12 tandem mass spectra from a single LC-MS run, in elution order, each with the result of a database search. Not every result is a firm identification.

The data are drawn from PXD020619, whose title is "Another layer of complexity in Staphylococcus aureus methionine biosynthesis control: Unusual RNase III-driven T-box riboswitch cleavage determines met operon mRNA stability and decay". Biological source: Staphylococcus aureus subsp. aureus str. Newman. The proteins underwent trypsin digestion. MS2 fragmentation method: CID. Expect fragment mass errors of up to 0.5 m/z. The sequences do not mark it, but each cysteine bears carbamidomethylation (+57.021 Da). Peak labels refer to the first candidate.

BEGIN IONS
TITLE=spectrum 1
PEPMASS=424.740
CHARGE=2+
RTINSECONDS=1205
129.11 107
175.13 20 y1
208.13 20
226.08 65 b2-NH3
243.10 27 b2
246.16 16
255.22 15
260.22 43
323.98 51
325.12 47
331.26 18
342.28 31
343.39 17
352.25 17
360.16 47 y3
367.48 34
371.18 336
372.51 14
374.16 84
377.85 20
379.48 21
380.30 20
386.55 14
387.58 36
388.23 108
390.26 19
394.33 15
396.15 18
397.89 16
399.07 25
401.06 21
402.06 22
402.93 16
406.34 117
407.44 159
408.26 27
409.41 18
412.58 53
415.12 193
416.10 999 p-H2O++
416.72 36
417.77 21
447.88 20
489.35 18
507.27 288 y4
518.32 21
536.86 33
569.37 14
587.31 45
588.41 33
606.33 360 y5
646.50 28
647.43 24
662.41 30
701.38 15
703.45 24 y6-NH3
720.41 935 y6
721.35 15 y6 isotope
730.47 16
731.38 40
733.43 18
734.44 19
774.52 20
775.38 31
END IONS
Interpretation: KNVFNAR, probability 99%
Backbone bonds with an ion: 5 of 6

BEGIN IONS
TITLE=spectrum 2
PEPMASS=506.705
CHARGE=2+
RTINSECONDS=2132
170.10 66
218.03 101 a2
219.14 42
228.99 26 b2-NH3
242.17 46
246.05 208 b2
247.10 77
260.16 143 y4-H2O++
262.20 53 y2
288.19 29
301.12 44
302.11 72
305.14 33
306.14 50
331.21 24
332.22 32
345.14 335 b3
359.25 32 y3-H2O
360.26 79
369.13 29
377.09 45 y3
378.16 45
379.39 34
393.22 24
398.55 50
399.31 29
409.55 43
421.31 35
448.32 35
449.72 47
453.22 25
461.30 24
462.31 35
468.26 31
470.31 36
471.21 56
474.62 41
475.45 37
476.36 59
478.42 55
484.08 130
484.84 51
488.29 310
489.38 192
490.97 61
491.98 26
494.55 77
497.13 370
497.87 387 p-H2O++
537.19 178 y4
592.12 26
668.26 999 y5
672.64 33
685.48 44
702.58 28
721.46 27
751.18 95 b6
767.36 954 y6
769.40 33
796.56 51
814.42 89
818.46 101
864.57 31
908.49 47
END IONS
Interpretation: NMVMCDSR, probability 99%
Backbone bonds with an ion: 5 of 7

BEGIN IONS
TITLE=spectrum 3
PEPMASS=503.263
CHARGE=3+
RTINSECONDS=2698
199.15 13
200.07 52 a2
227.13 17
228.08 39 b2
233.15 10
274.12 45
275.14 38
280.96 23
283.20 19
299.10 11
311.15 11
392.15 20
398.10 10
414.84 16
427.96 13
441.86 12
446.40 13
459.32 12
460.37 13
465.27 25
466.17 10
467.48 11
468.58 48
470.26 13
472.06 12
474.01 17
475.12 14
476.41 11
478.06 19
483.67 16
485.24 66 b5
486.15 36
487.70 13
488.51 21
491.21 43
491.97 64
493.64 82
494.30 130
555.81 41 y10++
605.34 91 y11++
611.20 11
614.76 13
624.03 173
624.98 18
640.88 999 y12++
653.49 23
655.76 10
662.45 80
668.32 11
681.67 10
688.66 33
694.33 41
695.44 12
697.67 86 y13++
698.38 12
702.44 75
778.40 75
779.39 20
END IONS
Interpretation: NIAVSAEAAQDYKK, probability 99%
Backbone bonds with an ion: 5 of 13

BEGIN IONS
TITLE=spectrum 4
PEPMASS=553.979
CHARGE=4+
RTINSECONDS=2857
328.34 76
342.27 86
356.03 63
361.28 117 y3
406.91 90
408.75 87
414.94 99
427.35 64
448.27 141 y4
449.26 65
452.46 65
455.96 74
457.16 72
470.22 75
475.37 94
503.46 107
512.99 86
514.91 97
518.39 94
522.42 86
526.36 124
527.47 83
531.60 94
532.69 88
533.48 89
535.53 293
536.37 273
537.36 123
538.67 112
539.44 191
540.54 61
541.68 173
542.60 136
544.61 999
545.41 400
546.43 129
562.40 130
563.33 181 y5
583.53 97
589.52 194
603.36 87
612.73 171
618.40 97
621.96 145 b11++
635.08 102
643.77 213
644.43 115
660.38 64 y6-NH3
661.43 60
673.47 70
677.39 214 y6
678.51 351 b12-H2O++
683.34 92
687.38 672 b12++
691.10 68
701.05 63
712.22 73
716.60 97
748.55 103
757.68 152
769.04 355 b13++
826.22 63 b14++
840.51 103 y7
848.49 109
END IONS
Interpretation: HMHGFGSHTYSMYNDSGER, probability 99%
Backbone bonds with an ion: 6 of 18

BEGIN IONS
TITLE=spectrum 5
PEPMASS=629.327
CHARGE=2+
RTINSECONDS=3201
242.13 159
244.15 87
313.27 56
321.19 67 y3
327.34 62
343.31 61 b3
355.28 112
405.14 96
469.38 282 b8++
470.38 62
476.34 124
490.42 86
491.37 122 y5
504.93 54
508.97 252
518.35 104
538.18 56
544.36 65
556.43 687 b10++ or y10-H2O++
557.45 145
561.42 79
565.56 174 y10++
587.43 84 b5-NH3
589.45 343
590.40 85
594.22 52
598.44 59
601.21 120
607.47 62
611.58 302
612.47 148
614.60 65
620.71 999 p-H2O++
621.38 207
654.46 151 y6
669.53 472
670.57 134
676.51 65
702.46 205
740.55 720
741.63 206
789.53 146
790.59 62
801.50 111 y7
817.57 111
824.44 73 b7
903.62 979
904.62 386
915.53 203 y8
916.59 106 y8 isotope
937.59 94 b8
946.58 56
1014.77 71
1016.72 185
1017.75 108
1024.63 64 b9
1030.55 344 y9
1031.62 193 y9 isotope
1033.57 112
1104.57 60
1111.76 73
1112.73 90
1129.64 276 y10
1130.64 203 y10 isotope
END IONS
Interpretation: KVDNFYGLSSK, probability 99%
Backbone bonds with an ion: 9 of 10

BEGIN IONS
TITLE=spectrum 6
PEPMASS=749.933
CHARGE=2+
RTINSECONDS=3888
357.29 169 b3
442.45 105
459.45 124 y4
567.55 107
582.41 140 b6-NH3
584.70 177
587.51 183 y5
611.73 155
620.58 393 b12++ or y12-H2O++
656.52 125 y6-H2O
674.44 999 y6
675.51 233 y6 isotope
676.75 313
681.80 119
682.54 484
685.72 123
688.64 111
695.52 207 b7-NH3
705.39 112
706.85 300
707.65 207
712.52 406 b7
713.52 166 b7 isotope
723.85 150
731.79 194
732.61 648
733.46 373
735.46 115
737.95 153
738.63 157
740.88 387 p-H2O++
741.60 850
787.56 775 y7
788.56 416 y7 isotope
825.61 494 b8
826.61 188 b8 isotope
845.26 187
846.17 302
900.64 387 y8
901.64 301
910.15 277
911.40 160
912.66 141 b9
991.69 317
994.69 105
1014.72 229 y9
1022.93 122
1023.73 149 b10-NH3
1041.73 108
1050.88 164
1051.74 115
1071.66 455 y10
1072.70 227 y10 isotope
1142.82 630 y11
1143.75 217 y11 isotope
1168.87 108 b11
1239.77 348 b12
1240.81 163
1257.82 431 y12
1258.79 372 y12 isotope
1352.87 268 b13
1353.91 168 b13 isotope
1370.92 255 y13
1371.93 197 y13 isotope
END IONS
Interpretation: KLDAGNIISQQAIK, probability 99%
Backbone bonds with an ion: 13 of 13

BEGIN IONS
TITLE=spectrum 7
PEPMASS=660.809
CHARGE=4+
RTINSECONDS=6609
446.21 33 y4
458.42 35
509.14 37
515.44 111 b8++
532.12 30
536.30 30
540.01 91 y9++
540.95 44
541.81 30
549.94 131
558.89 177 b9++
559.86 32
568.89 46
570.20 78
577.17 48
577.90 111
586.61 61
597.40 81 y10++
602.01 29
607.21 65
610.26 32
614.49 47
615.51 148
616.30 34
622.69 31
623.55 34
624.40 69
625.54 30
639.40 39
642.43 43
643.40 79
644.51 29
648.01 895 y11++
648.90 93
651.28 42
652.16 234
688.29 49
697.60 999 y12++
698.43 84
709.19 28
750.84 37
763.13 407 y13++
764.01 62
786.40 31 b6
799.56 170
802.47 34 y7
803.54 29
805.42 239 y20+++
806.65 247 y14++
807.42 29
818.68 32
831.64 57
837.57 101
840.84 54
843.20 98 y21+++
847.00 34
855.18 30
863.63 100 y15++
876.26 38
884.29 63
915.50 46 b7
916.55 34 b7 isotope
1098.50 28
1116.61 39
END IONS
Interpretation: LNYHEEENSMVTDFEDLKELGK, probability 99%
Backbone bonds with an ion: 12 of 21

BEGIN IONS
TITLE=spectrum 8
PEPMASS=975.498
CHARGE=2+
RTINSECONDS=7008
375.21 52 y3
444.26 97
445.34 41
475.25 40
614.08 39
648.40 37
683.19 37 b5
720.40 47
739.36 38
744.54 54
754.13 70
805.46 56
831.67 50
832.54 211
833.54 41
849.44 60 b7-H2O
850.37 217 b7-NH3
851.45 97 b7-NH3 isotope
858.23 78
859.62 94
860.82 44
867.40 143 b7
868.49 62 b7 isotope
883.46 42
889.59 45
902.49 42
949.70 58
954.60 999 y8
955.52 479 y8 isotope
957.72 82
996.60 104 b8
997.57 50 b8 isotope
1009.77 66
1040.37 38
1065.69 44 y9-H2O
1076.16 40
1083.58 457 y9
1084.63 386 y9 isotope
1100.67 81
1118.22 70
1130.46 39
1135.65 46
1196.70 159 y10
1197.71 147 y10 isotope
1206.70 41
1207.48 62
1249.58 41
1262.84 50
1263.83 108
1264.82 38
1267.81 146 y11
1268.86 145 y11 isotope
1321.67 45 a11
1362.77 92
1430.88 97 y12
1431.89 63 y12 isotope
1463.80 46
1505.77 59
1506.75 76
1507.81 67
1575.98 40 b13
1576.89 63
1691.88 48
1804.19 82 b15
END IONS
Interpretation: FNEEYALEPQQLIDIK, probability 90%
Backbone bonds with an ion: 7 of 15

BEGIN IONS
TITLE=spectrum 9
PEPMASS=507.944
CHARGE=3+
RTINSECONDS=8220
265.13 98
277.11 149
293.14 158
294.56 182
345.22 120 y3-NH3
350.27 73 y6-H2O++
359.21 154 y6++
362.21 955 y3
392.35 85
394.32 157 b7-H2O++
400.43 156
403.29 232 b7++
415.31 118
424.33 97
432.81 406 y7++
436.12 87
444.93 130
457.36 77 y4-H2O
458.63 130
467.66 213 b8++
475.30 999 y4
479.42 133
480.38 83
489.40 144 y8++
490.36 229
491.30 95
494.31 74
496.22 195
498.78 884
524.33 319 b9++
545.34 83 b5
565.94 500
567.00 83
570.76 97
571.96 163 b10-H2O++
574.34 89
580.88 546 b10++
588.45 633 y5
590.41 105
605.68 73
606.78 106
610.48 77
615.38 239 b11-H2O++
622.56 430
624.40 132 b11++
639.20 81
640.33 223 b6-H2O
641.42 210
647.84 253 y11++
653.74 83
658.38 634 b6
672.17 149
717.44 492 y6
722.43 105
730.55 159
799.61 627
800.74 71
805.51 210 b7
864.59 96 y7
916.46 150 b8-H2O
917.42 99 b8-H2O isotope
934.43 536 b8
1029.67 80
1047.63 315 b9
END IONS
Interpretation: LNTTDIFEILSQK, probability 99%
Backbone bonds with an ion: 8 of 12

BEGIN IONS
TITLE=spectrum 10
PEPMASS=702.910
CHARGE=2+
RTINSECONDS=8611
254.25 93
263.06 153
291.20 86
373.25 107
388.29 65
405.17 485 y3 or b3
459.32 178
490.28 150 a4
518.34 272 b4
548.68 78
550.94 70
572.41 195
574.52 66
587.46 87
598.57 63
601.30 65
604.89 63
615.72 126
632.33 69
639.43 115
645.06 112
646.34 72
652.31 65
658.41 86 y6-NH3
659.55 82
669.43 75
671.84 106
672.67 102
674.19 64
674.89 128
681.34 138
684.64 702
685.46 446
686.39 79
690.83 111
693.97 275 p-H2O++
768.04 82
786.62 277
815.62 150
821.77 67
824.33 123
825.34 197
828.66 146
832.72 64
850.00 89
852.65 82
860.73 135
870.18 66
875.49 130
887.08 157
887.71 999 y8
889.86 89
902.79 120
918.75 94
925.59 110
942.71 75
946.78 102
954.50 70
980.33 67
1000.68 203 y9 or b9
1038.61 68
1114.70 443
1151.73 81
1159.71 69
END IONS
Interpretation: FKEIVLAKAEEK, probability 75%; anything else, probability 25%

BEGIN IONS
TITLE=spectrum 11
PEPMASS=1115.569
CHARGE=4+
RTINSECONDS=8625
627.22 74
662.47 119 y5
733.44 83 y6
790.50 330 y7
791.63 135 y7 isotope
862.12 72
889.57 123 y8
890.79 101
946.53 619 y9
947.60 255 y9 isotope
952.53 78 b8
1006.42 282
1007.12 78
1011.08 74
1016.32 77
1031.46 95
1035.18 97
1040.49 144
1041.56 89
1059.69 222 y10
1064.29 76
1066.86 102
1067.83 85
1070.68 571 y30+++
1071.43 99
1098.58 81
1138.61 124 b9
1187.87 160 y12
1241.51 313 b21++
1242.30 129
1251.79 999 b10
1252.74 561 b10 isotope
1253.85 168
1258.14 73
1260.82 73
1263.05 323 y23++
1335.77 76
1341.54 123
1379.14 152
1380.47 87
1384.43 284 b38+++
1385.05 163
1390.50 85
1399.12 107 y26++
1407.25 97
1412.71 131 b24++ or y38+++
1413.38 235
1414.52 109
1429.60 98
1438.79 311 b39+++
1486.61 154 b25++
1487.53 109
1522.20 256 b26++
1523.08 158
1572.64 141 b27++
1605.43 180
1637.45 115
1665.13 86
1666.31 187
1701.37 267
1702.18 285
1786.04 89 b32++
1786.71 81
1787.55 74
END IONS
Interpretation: [-17.0265]-QLVDIERDWIPEGEGQSLYIRPFVFATEGALGVGASHQYK, probability 50%; [-17.0265]-QLVDLERDWIPEGEGQSLYIRPFVFATEGALGVGASHQYK, probability 50%

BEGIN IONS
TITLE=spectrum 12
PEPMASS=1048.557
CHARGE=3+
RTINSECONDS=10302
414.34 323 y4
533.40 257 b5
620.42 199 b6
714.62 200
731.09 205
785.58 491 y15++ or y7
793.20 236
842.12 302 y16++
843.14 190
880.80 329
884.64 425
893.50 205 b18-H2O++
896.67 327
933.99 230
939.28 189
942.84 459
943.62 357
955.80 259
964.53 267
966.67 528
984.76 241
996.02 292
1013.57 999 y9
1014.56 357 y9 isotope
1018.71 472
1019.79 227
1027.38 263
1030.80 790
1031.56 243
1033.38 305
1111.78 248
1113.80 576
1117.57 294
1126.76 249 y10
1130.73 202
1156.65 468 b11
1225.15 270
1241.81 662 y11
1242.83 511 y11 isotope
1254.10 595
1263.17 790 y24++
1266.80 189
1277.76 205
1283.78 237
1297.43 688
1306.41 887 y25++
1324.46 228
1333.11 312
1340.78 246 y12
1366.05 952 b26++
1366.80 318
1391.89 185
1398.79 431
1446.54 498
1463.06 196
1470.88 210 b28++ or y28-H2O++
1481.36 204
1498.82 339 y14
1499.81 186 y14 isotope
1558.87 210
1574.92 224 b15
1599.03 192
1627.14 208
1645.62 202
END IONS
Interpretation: ANYLASPQLVVAYALAGTVDIDLQNEPIGK, probability 90%
Backbone bonds with an ion: 11 of 29